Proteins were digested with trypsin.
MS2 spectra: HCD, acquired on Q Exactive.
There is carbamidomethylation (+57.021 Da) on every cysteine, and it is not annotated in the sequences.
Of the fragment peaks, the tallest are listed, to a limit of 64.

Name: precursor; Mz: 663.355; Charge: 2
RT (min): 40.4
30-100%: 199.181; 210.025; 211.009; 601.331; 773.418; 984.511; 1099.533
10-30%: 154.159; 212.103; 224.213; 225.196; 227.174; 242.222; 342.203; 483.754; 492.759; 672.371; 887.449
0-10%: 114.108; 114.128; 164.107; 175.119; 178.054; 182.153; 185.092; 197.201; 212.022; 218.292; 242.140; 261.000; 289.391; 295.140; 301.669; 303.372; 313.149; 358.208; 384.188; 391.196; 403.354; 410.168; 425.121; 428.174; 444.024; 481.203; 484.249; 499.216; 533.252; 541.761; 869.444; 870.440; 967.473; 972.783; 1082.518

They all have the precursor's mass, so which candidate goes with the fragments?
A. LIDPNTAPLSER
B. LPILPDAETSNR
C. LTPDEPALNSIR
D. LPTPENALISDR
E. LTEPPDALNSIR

A; LIDPNTAPLSER. Matching the b and y ions to the spectrum gives 11 for A, 1 for B, 1 for C, 1 for D and 1 for E.

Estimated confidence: 0.99
Peak annotations:
mz,ion
984.511,y9
601.331,y5
199.181,a2
773.418,y7
1099.533,y10
672.371,y6
492.759,y9²⁺
227.174,b2
887.449,y8
212.103,internal-PN
483.754,y9-H2O²⁺
342.203,b3
484.249,y9-NH3²⁺
295.140,internal-PNT-H2O
313.149,internal-PNT
175.119,y1
870.440,y8-NH3
384.188,internal-PNTA
1082.518,y10-NH3
967.473,y9-NH3
391.196,y3
541.761,y10-NH3²⁺
869.444,y8-H2O